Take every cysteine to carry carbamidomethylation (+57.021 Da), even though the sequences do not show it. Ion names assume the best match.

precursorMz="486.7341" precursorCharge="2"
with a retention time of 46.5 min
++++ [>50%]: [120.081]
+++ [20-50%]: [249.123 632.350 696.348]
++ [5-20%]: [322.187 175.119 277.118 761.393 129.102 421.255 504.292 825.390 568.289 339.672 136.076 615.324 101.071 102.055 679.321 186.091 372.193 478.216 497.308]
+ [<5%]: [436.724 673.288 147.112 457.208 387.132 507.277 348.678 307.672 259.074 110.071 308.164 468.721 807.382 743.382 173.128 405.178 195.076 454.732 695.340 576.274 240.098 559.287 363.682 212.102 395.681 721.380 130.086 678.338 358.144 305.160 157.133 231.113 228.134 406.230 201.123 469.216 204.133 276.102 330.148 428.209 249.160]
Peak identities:
m/z 175.12: y(1)
m/z 322.19: y(2)
m/z 421.26: y(3)
m/z 568.29: y(4)
m/z 696.35: y(5)
m/z 348.68: y(5)(2+)
m/z 825.39: y(6)
m/z 277.12: b(2)
m/z 405.18: b(3)
m/z 305.16: y(2)-NH3
m/z 504.29: y(4)-CH4SO
m/z 632.35: y(5)-CH4SO
m/z 679.32: y(5)-NH3
m/z 761.39: y(6)-CH4SO
m/z 807.38: y(6)-H2O
m/z 249.12: a(2)
m/z 454.73: precursor-CH4SO(2+)
m/z 478.22: precursor-NH3(2+)
m/z 276.10: internal QM[+15.9949]
m/z 101.07: immonium Q
m/z 102.06: immonium E
m/z 120.08: immonium F
First choice: FEQM[+15.9949]VFR - firm, 99%
Chemical formula: C44H65N11O12S
Theoretical neutral mass: 971.4535 Da
Mass error: +0.2 ppm
Explained intensity: 71%
Cleavages seen: 6 of 6
Protein: coproporphyrinogen oxidase (AXG93_1615s1590, A0A176VWI0)
Location: 117-123
Residues the ladder does not order: none

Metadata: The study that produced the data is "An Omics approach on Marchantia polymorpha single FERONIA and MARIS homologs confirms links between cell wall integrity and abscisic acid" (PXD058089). The sample comes from Marchantia polymorpha. The sample: run type: fraction series; material: thallus with rhizoids; pooled conditions: Tak-1, Tak-2, Mpfer-1, Mpmri-1; extract: strong cation exchange fractionation; fraction: SCX fraction 8. The proteins had been digested by trypsin. The instrument in this experiment was Q Exactive Plus; ions were fragmented by HCD.